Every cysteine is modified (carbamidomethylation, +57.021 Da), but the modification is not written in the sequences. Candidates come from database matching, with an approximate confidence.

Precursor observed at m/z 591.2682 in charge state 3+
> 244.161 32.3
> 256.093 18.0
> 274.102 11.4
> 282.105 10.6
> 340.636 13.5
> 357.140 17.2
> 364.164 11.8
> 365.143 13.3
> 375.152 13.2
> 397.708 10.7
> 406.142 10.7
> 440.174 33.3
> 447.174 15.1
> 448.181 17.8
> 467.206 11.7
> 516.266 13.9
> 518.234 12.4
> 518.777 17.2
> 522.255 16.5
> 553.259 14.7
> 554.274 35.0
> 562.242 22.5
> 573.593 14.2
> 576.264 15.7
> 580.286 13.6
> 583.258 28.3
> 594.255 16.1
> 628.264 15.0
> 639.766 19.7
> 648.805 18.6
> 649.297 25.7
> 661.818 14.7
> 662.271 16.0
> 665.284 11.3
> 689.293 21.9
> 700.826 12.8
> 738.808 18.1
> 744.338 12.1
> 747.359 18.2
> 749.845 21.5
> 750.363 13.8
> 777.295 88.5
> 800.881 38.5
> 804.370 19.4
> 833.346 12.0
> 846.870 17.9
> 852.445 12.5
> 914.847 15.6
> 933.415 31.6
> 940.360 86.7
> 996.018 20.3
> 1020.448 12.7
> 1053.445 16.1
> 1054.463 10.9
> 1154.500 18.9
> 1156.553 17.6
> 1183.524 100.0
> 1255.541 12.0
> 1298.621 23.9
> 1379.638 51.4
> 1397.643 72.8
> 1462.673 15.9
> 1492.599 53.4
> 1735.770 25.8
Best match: GDTTTLYSQ[+0.9840]GGHGHDPK
Match probability: 0.99
Modifications: deamidation on Q9
Formula: C74H110N22O29
Precursor error: +1.1 ppm
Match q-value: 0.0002
Source protein: Latent-transforming growth factor beta-binding protein 2 (LTBP2, Q14767)
Species: Homo sapiens
Ions assigned:
244.161: y2
747.359: y7
804.370: y8
933.415: y9
467.206: y9(2+)
1020.448: y10
1183.524: y11
648.805: y12(2+)
1397.643: y13
749.845: y14(2+)
274.102: b3
375.152: b4
583.258: y11-18(2+)
1379.638: y13-18
256.093: b3-18
357.140: b4-18
447.174: int HGHD

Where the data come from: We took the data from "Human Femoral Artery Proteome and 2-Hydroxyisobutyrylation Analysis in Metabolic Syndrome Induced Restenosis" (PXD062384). Origin (species): Homo sapiens. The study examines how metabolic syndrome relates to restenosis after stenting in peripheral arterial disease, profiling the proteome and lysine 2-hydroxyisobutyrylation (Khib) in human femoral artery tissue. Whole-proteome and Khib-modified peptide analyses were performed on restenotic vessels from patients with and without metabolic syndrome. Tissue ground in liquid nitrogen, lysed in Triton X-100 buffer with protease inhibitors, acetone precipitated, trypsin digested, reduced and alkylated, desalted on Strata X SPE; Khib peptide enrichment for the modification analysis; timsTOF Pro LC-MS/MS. Protein cleavage by trypsin. Instrument for these spectra: timsTOF Pro. The peak lists were processed by MaxQuant, which moves fragments of known charge to their 1+ m/z.